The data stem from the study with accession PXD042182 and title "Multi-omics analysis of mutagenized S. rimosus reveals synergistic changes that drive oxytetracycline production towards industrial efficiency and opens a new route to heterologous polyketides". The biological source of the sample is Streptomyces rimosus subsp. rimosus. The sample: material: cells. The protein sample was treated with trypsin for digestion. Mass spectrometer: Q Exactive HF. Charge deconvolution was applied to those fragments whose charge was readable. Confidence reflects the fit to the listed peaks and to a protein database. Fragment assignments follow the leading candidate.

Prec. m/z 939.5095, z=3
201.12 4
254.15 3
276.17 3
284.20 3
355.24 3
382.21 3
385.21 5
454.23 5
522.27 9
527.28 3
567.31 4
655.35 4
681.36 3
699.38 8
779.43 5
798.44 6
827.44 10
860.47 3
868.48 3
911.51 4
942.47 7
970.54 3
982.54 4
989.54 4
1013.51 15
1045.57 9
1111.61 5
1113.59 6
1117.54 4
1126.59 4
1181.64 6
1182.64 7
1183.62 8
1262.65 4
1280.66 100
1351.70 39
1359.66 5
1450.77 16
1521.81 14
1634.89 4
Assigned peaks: 201.12 b2, 254.15 b3-H2O, 276.17 y2, 284.20 internal VLA, 355.24 internal ALAV, 385.21 internal LAEA, 454.23 internal PGLAD, 655.35 y5, 681.36 b8-H2O, 699.38 b8, 798.44 b9, 827.44 y7, 942.47 y8, 1013.51 y9, 1111.61 b12, 1126.59 y10, 1182.64 b13, 1183.62 y11, 1262.65 y12-H2O, 1280.66 y12, 1351.70 y13, 1450.77 y14, 1521.81 y15, 1634.89 y16
Match: VTAGGLAEVLAEALAVAPGLADATHLETR (confidence 99%)
Mods: none | Elemental formula: C123H206N34O41 | Calculated monoisotopic mass: 2815.5080 Da | Error: -0.5 ppm | Bond coverage: 16 of 28 | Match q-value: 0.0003 | From protein: Hydrogen cyanide synthase subunit HcnC (hcnC1, A0ABY3YVF1) | Location: 276-304 | Observed mass: 2815.507 Da | Order taken from the database: V1-T2, A3-E8, L10-E12, A23-T24, H25-E27, T28-R29